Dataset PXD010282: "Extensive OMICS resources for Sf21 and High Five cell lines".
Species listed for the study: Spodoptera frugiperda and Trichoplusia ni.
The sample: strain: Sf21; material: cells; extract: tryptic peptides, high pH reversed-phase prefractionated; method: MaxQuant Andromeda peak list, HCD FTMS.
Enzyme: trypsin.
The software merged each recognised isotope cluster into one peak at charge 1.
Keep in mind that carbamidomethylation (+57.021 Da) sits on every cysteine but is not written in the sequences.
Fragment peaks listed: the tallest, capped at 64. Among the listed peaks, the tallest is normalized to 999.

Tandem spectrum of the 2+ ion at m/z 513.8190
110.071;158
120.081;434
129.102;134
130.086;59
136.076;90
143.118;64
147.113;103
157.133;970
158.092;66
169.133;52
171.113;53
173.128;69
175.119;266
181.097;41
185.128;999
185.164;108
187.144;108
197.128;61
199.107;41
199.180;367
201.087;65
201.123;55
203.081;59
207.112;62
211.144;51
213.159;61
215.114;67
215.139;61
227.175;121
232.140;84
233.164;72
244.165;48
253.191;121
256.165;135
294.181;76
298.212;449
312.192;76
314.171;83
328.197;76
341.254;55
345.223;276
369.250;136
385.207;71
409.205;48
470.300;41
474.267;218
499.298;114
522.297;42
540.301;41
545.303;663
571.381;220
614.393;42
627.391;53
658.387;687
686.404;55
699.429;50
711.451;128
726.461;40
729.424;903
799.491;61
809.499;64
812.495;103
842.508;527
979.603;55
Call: ALLALAEIGR
Confidence: very high, 99%
Bond coverage: 8 of 9 | Neutral mass: 1025.623 Da | Order not fixed by the main ion series: A1-L2
Fragment matches:
185.13 b2
157.13 a2
729.42 y7
658.39 y6
545.30 y5
842.51 y8
298.21 b3
199.18 int(LL-CO)
345.22 y3
175.12 y1
474.27 y4
369.25 b4
256.17 int(ALA)
227.18 int(LL)
232.14 y2
314.17 int(LAE)
328.20 y3-NH3
385.21 int(ALAE)
215.11 y2-NH3
158.09 y1-NH3
201.09 int(AE)
143.12 int(IG-CO)
341.25 a4
171.11 int(IG)